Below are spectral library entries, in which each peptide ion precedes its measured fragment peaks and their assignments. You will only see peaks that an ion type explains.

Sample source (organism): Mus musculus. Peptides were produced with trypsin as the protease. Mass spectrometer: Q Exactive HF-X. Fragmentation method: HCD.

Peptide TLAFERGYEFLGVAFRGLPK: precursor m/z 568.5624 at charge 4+
1067.505 1.9 <b9+>
944.566 38.6 <y9+>
927.548 3.1 <y9-NH3+>
887.548 6.9 <y8+>
788.477 26.0 <y7+>
771.453 2.2 <y7-NH3+>
724.062 1.9 <y19+++>
717.439 9.4 <y6+>
686.369 28.1 <y18+++>
662.690 6.4 <y17+++>
602.863 2.3 <y11++>
570.654 1.7 <y15+++>
529.329 5.1 <y10++>
472.786 7.9 <y9++>
444.277 3.8 <y8++>
394.743 2.6 <y7++>
286.175 2.5 <b3+>
244.165 22.1 <y2+>
226.155 5.0 <y2-H2O+>
215.139 19.1 <b2+>
187.144 100.0 <a2+>
Reliability: 0.99

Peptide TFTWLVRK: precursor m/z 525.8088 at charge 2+
802.493 32.8 <y6+>
701.443 20.7 <y5+>
515.366 28.9 <y4+>
402.280 10.6 <y3+>
401.750 10.1 <y6++>
392.742 4.3 <y6-H2O++>
351.225 4.1 <y5++>
350.170 5.0 <b3+>
332.159 6.9 <b3-H2O+>
303.214 5.1 <y2+>
249.123 30.6 <b2+>
221.128 100.0 <a2+>
159.092 9.0 <W immonium>
147.113 5.9 <y1+>
130.086 4.5 <y1-NH3+>
129.102 16.1 <y1-H2O+>
120.081 41.8 <F immonium>
86.097 27.4 <L/I immonium>
84.081 8.7 <K-NH3 immonium>
74.061 6.6 <a1+>
Reliability: 0.99

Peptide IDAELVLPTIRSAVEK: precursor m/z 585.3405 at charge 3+
1212.727 7.1 <y11+>
1113.653 32.7 <y10+>
1000.577 100.0 <y9+>
820.960 9.0 <y15++>
763.947 7.7 <y14++ M+1>
763.446 6.9 <y14++>
727.929 6.8 <y13++>
663.407 18.4 <y12++>
606.866 17.7 <y11++>
557.338 32.8 <y10++>
500.792 48.9 <y9++>
429.194 29.9 <b4+>
413.239 9.2 <internal AELV>
316.114 24.4 <internal DAE>
314.171 25.3 <internal AEL>
300.154 16.8 <b3+>
276.155 6.0 <y2+>
258.145 6.5 <y2-H2O+>
229.117 45.2 <b2+>
213.159 16.7 <internal LV>
201.123 22.7 <a2+>
201.086 15.3 <internal AE>
187.071 8.9 <internal DA>
185.165 15.3 <internal LV-CO>
173.093 8.5 <internal AE-CO>
147.113 15.6 <y1+>
130.086 12.6 <y1-NH3+>
129.102 37.3 <y1-H2O+>
Reliability: 0.99

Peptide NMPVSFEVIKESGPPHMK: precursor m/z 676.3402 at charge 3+
1222.644 10.9 <y11+>
1123.582 26.1 <y10+>
1010.505 26.7 <y9+>
891.466 100.0 <y16++>
882.417 32.1 <y8+>
842.939 18.5 <y15++>
793.404 54.4 <y14++>
753.365 25.9 <y7+>
749.886 13.2 <y13++>
666.334 14.2 <y6+>
609.313 21.6 <y5+>
560.270 23.2 <internal PVSFE>
463.217 14.2 <internal VSFE>
284.161 9.9 <internal PVS>
246.090 14.6 <b2+>
218.095 69.2 <a2+>
147.113 16.0 <y1+>
Reliability: 0.99

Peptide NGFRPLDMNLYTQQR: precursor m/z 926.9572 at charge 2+
1378.686 42.0 <y11+>
1321.632 11.3 <b11+>
1281.625 20.0 <y10+>
1158.581 10.9 <b10+>
1053.514 67.3 <y8+>
1045.474 7.9 <b9+>
922.457 13.3 <y7+>
918.448 100.0 <parent-NH3++>
917.963 18.2 <parent-H2O++>
904.471 9.5 <y7-H2O+>
841.437 11.0 <y13++>
808.428 11.2 <y6+>
800.404 75.1 <b7+>
532.284 8.8 <y4+>
475.240 29.2 <b4+>
319.142 10.5 <b3+>
175.119 21.5 <y1+>
136.076 10.4 <Y immonium>
Reliability: 0.99